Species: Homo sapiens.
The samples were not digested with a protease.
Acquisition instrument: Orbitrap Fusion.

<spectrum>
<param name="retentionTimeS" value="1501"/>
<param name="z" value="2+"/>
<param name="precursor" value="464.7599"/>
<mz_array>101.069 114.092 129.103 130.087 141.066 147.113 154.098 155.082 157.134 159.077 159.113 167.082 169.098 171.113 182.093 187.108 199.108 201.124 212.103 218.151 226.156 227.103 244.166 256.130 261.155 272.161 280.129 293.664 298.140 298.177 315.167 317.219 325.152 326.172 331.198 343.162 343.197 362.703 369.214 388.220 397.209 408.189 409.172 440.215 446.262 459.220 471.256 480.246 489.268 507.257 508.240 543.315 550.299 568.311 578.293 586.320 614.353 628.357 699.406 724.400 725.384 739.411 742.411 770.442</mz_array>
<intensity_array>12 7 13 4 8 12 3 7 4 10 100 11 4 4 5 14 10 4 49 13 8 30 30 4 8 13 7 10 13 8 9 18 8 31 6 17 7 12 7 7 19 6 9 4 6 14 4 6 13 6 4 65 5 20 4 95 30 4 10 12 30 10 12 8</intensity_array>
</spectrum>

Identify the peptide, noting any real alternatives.
- ASALPTGSPK (secure, 99%)

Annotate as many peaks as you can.
129.103 y1-H2O, 130.087 y1-NH3, 141.066 b2-H2O, 147.113 y1, 159.077 b2, 212.103 b3-H2O, 226.156 y2-H2O, 244.166 y2, 256.130 internal PTG, 272.161 internal SAL, 293.664 y6++, 331.198 y3, 343.162 internal PTGS, 343.197 b4, 369.214 internal SALP, 388.220 y4, 440.215 internal PTGSP, 471.256 y5-H2O, 489.268 y5, 568.311 y6-H2O, 586.320 y6, 699.406 y7, 770.442 y8